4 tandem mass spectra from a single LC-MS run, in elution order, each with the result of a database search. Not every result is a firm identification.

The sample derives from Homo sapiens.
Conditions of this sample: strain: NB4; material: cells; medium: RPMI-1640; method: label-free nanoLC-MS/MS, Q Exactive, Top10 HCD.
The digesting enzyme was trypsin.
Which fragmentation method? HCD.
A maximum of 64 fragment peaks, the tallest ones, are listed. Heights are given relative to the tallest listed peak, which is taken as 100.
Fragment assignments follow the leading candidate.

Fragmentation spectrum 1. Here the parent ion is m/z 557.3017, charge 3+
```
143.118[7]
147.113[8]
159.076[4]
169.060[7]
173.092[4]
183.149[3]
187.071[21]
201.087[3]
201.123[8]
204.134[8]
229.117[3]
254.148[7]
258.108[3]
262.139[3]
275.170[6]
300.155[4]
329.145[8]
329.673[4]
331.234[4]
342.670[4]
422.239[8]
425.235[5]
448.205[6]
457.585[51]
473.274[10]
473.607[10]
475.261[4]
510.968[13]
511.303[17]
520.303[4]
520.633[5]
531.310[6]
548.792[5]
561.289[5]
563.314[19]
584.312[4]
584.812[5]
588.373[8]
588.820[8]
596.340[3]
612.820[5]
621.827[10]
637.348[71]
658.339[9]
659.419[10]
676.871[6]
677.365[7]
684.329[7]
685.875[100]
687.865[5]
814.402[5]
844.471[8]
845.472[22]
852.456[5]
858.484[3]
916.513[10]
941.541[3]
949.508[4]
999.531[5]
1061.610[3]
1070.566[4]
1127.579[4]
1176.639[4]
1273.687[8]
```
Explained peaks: y(12)²⁺ 685.88, y(11)²⁺ 637.35, y(12)³⁺ 457.59, b(2) 187.07, y(2) 204.13, y(11) 1273.69, y(1) 147.11, y(10)²⁺ 588.82, y(4) 422.24, y(12)-NH3²⁺ 677.37, b(2)-H2O 169.06, y(3) 275.17, y(12)-H2O²⁺ 676.87, y(9)²⁺ 531.31, y(10) 1176.64, a(2) 159.08, b(3) 300.16, y(9) 1061.61, internal QQ[Deamidated] 258.11
Proposed sequence: EGIPPDQQ[Deamidated]RLIFAGK
Chance of being right: 50%
Other possibilities: EGIPPDQ[Deamidated]QRLIFAGK (confidence 50%)

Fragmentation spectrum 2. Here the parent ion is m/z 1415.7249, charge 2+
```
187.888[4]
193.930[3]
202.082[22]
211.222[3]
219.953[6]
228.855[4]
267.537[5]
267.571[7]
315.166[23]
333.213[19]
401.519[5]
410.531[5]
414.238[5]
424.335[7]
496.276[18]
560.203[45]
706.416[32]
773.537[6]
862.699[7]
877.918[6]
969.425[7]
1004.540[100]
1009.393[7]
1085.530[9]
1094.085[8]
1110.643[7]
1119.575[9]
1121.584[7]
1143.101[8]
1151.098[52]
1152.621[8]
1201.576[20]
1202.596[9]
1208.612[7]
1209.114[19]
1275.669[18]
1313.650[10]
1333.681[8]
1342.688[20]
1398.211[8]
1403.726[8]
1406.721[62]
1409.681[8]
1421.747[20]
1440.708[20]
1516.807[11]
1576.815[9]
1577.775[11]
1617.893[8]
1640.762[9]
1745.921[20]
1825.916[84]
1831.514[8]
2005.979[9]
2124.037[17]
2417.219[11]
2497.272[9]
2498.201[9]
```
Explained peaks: y(9) 1004.54, b(16) 1825.92, precursor-NH3²⁺ 1406.72, y(20)²⁺ 1151.10, y(6) 706.42, b(3) 315.17, b(2) 202.08, y(3) 333.21, y(21)²⁺ iso1 1209.11, y(11) 1275.67, y(4) 496.28, b(19) 2124.04, y(13) 1516.81, b(12) 1313.65, b(22) 2497.27, y(10) 1119.58, b(10) 1085.53, b(24)-NH3²⁺ 1333.68, y(12) 1403.73, y(19)²⁺ 1094.09, b(13)-NH3 1409.68, b(9)-NH3 969.43, y(21)²⁺ 1208.61, b(4) 414.24
Proposed sequence: SNLVDNTNQVEVLQRDPNSPLYSVK with an M+1 precursor
Chance of being right: 90%
Intensity explained: 63%

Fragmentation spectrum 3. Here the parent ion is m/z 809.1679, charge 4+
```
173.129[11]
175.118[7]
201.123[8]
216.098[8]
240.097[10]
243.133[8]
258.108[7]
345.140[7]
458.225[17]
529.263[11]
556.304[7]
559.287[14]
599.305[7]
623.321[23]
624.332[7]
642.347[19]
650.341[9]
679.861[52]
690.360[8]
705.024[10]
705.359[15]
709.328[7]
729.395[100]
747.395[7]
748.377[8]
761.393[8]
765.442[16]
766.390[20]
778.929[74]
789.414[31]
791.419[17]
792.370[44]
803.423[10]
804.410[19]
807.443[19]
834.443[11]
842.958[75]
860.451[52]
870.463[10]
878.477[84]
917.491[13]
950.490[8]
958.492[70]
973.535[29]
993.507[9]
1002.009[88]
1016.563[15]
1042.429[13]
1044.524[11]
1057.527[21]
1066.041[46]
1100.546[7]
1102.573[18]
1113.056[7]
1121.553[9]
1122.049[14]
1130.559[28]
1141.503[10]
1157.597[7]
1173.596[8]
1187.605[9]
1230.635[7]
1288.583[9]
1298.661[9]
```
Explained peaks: y(13)²⁺ 729.40, y(18)²⁺ 1002.01, y(16)²⁺ 878.48, y(15)²⁺ 842.96, y(14)²⁺ 778.93, y(17)²⁺ 958.49, b(8) 860.45, y(12)²⁺ 679.86, y(19)²⁺ 1066.04, b(7) 789.41, b(9) 973.54, y(20)²⁺ 1130.56, y(11)²⁺ 623.32, y(19)-NH3²⁺ 1057.53, b(6) 642.35, precursor-H2O⁴⁺ 804.41, b(10) 1102.57, internal LEQS 458.23, y(10)²⁺ 559.29, y(20)-NH3²⁺ 1122.05, b(5) 529.26, y(15)-NH3²⁺ 834.44, internal EQ-H2O 240.10, y(20)-H2O²⁺ 1121.55, internal EL 243.13, internal QS 216.10, b(6)-H2O 624.33, y(10)-NH3 1100.55, b(11) 1230.64, internal EQS 345.14, y(1) 175.12, internal EQ 258.11
Proposed sequence: VGKDELFALEQSC[Carbamidomethyl]AQVVLQAANERNVSTR with an M+1 precursor
Chance of being right: 90%
Intensity explained: 72%
Species: Homo sapiens

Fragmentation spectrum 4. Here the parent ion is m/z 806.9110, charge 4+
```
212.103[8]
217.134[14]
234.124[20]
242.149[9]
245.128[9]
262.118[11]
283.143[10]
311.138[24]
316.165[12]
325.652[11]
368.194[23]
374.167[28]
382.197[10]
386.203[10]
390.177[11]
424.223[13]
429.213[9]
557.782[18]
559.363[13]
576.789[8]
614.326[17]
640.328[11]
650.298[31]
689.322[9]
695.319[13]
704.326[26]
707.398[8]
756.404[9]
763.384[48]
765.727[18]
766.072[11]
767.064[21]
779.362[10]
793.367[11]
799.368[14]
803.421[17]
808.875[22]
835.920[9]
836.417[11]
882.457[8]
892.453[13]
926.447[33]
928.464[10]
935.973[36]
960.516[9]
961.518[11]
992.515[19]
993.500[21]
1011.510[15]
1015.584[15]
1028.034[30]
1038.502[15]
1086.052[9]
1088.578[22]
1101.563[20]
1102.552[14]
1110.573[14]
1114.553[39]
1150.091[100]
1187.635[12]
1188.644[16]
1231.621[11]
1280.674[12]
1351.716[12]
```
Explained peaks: y(19)²⁺ 1150.09, b(7) 763.38, y(15)²⁺ 935.97, b(8) 926.45, b(6) 650.30, y(17)²⁺ 1028.03, y(19)³⁺ 767.06, y(18)²⁺ 1101.56, y(16)²⁺ 992.52, y(14)²⁺ 892.45, internal PFA 316.17, b(6)²⁺ 325.65, y(20)²⁺ 1231.62, y(13)²⁺ iso1 836.42, b(7)²⁺ 382.20, y(12)²⁺ 779.36, y(13)²⁺ 835.92, b(10)-H2O²⁺ 576.79
Proposed sequence: AHQANQLYPFAISLIESVRTYERTC[Carbamidomethyl]EK
Chance of being right: 90%
Intensity explained: 39%
Species: Homo sapiens